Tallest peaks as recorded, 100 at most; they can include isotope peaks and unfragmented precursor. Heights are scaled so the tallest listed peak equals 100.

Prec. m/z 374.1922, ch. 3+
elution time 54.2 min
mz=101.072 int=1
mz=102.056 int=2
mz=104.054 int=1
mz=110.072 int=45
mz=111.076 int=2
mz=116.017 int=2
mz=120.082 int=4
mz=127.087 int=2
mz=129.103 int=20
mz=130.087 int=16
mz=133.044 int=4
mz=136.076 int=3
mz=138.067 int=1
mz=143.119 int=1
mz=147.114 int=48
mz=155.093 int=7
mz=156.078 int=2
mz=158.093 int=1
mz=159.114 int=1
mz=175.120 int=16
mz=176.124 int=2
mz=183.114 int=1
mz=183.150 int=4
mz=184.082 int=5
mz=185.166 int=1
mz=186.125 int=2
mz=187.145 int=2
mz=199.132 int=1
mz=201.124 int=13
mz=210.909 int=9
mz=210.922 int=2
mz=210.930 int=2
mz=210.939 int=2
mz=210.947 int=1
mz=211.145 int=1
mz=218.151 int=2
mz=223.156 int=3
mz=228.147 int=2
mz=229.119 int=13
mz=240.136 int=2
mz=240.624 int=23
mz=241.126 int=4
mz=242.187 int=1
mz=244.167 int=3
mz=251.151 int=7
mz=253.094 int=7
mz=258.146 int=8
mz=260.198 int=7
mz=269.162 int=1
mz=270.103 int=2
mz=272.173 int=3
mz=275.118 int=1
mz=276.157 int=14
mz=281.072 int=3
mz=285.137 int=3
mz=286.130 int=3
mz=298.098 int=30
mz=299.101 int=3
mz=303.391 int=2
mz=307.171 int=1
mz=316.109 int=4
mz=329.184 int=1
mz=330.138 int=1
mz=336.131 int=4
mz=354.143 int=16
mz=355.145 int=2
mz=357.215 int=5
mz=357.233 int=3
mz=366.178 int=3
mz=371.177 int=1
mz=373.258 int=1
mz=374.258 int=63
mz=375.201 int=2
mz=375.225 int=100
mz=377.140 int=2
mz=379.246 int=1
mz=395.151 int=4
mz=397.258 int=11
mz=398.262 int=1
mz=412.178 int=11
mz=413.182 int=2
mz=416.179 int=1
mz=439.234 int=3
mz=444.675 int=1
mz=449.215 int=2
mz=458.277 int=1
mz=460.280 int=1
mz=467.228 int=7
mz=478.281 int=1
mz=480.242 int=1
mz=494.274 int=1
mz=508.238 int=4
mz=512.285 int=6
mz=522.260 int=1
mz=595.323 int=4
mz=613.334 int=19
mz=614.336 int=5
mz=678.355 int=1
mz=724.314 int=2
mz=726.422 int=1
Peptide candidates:
  HC(cam)PITDHLK (confidence 0.99)
Precursor mass error: +4.7 ppm | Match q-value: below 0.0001 | Species: Drosophila melanogaster | Precursor neutral mass: 1119.555 Da
Marked peaks:
147.114 y1
260.198 y2
397.258 y3
199.132 y3++
512.285 y4
613.334 y5
307.171 y5++
726.422 y6
298.098 b2
395.151 b3
508.238 b4
724.314 b6
129.103 y1-H2O
130.087 y1-NH3
242.187 y2-H2O
379.246 y3-H2O
494.274 y4-H2O
595.323 y5-H2O
377.140 b3-H2O
270.103 a2
480.242 a4
183.150 internal PI-CO
211.145 internal PI
223.156 internal HL-CO
251.151 internal HL
253.094 internal DH
336.131 internal TDH-H2O
354.143 internal TDH
366.178 internal DHL
371.177 internal C(cam)PI
467.228 internal ITDH
110.072 Imm-H
133.044 Imm-C(cam)
111.076 Imm-H 13C
299.101 b2 13C
355.145 internal TDH 13C
398.262 y3 13C
614.336 y5 13C

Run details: Biological source: Drosophila melanogaster. Digest: trypsin. The fragments were produced by HCD.